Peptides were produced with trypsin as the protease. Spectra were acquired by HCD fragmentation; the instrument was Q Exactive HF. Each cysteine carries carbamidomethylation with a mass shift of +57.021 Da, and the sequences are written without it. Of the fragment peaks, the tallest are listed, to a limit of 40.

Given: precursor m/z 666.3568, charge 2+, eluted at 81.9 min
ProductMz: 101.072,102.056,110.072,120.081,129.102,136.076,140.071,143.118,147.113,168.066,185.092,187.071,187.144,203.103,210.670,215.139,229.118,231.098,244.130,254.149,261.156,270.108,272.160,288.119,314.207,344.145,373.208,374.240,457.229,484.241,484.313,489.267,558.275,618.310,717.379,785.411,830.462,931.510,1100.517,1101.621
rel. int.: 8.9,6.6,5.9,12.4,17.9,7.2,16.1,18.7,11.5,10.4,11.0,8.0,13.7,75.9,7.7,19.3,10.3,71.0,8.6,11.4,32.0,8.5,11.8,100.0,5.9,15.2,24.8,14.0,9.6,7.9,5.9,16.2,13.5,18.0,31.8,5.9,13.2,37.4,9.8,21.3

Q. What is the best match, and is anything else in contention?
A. TEGITIVEDINK (confidence 0.99)

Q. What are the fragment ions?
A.
- 147.11: y1
- 261.16: y2
- 374.24: y3
- 489.27: y4
- 618.31: y5
- 717.38: y6
- 830.46: y7
- 931.51: y8
- 1101.62: y10
- 231.10: b2
- 288.12: b3
- 129.10: y1-H2O
- 244.13: y2-NH3
- 270.11: b3-H2O
- 484.24: b5-H2O
- 203.10: a2
- 187.07: internal-EG
- 187.14: internal-IT-CO
- 215.14: internal-IT
- 229.12: internal-VE
- 254.15: internal-GIT-H2O
- 272.16: internal-GIT
- 314.21: internal-TIV
- 344.15: internal-VED
- 457.23: internal-IVED
- 102.06: E immonium

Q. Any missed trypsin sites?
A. No site was missed.

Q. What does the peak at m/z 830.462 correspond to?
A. At m/z 830.462: y7, corresponding to the last 7 residues (IVEDINK), charge 1+.

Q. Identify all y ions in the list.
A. y1, y2, y3, y4, y5, y6, y7, y8 and y10.

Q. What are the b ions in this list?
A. b2 and b3.